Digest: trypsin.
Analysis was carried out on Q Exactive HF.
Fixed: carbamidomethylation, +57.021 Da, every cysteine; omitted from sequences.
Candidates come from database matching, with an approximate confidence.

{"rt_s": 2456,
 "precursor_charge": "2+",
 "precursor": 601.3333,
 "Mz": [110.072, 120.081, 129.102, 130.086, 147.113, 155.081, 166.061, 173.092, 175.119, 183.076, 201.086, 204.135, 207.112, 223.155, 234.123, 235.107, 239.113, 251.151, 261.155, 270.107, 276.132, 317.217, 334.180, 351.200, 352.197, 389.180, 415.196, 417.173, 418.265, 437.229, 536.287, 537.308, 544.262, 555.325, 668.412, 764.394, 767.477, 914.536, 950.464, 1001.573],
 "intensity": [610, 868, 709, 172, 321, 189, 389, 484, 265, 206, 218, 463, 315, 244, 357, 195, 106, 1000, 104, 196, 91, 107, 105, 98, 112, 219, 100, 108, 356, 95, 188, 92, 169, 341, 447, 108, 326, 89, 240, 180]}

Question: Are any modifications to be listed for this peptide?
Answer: Negative.

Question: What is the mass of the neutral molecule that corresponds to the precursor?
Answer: Taking the proton mass 1.00728 off the m/z and then multiplying by 2 gives 1200.652 Da.

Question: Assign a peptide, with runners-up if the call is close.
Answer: EASFVLHTIGK, probability 99%

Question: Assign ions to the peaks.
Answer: 147.11 = y_1 | 204.14 = y_2 | 317.22 = y_3 | 418.27 = y_4 | 555.33 = y_5 | 668.41 = y_6 | 767.48 = y_7 | 914.54 = y_8 | 1001.57 = y_9 | 201.09 = b_2 | 129.10 = y_1-H2O | 130.09 = y_1-NH3 | 537.31 = y_5-H2O | 183.08 = b_2-H2O | 270.11 = b_3-H2O | 417.17 = b_4-H2O | 173.09 = a_2 | 207.11 = SF-CO internal | 223.16 = LH-CO internal | 235.11 = SF internal | 239.11 = HT internal | 251.15 = LH internal | 352.20 = LHT internal | 110.07 = immonium H | 120.08 = immonium F

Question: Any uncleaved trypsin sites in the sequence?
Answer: None.

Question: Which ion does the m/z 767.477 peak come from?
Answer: The ion y_7 accounts for m/z 767.477: the last 7 residues (VLHTIGK), charge 1+.

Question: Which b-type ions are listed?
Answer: b2.

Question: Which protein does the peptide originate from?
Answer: Ribosomal protein S6 kinase alpha-1 (RPS6KA1, Q15418), residues 511 to 521.